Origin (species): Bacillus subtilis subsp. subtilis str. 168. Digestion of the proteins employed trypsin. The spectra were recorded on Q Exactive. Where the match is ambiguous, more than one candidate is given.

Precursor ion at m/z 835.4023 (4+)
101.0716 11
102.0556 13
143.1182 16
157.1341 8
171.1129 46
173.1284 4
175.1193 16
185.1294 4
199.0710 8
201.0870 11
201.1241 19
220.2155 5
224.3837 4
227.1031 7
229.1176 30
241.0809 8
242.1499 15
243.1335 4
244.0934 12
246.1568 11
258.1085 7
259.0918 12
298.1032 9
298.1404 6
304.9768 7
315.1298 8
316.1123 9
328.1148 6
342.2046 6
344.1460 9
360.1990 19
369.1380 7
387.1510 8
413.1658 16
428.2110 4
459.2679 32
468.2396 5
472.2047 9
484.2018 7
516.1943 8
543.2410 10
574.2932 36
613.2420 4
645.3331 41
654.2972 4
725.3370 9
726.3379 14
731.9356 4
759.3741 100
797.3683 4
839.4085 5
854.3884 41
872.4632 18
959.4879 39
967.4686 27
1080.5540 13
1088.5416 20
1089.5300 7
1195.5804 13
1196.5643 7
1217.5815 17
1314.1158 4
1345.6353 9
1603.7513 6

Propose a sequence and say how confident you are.
VAAPEADAELIDLDQAIEEGAEESLNADVNAR
Match confidence: 99%

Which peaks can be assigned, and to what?
Q immonium	101.0716
E immonium	102.0556
a2	143.1182
internal-AI-CO	157.1341
b2	171.1129
internal-SL-CO	173.1284
y1	175.1193
internal-AI	185.1294
internal-EA	201.0870
internal-SL	201.1241
internal-PE	227.1031
internal-ID	229.1176
internal-EE-H2O	241.0809
b3	242.1499
internal-EL	243.1335
internal-DQ	244.0934
y2	246.1568
internal-ADA	258.1085
internal-EE	259.0918
internal-EAD-H2O	298.1032
internal-APE	298.1404
internal-DQA	315.1298
internal-EAD	316.1123
internal-LID	342.2046
internal-DLD	344.1460
y3	360.1990
internal-EADA	387.1510
internal-PEAD	413.1658
internal-LDQA	428.2110
y4	459.2679
b5	468.2396
internal-DLDQ	472.2047
internal-PEADA	484.2018
y5	574.2932
internal-PEADAE	613.2420
y6	645.3331
b7	654.2972
b8	725.3370
y7	759.3741
b9	854.3884
y8	872.4632
y9	959.4879
b10	967.4686
b11	1080.5540
y10	1088.5416
b12	1195.5804
y11	1217.5815
y13	1345.6353

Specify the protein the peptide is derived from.
Surfactin synthase subunit 1 (srfAA, P27206), residues 568 to 599.

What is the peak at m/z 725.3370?
The signal at m/z 725.3370 corresponds to b8, namely the first 8 residues (VAAPEADA), charge 1+.

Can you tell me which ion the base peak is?
The peak at m/z 759.3741 is assigned to y7, which represents the last 7 residues (NADVNAR), charge 1+.

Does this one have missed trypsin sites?
No missed sites.